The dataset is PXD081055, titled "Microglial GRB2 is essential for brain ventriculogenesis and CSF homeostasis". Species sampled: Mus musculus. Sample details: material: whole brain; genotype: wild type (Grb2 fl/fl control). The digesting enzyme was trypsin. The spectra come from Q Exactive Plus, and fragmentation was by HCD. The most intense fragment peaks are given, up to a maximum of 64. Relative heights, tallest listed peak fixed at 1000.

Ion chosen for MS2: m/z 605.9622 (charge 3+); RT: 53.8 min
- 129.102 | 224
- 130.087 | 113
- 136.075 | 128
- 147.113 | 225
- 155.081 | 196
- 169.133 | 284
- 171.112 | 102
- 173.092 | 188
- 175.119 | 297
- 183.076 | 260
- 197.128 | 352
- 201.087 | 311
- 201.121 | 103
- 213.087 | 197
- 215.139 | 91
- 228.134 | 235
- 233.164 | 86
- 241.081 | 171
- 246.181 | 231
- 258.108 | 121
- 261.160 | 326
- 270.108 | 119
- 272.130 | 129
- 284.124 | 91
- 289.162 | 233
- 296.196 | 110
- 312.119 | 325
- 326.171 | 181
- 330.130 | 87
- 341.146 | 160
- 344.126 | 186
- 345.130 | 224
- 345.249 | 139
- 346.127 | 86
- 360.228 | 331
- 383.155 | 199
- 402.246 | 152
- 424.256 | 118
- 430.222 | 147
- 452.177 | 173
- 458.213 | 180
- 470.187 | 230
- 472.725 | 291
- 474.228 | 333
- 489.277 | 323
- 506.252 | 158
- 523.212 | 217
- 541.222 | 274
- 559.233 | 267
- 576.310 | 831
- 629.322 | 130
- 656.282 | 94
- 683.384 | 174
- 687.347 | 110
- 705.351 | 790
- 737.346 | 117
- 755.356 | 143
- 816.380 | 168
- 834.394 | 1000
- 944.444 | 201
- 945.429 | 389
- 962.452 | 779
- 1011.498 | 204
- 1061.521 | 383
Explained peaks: y1 +R = 175.119 | y2 +N = 289.162 | y3 +I = 402.246 | y4 +S = 489.277 | y5 +S = 576.310 | y6 +E = 705.351 | y7 +E = 834.394 | y8 +Q = 962.452 | y9 +V = 1061.521 | y11 2+ +PV = 629.322 | b2 +EA = 201.087 | b3 +E = 330.130 | b6 +ASA = 559.233 | b7 +P = 656.282 | b8 +V = 755.356 | y6-H2O = 687.347 | y7-H2O = 816.380 | y8-H2O = 944.444 | y8-NH3 = 945.429 | y8-H2O 2+ = 472.725 | b2-H2O = 183.076 | b3-H2O = 312.119 | b4-H2O = 383.155 | b5-H2O = 470.187 | b6-H2O = 541.222 | b8-H2O = 737.346 | a2 = 173.092 | int(PV-CO) = 169.133 | int(PV) = 197.128 | int(SI) = 201.121 | int(VQ) = 228.134 | int(QE) = 258.108 | int(PVV) = 296.196 | int(EES) = 346.127 | int(PVVQ) = 424.256
Match: EAEASAPVVQEESSINR
Confidence in the match: very high
PTMs: none | Chemical formula: C74H122N22O31 | Precursor error: +0.1 ppm | Bond coverage: 13 of 16 | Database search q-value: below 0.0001 | Order not fixed by the main ion series: E1-A2, A4-A6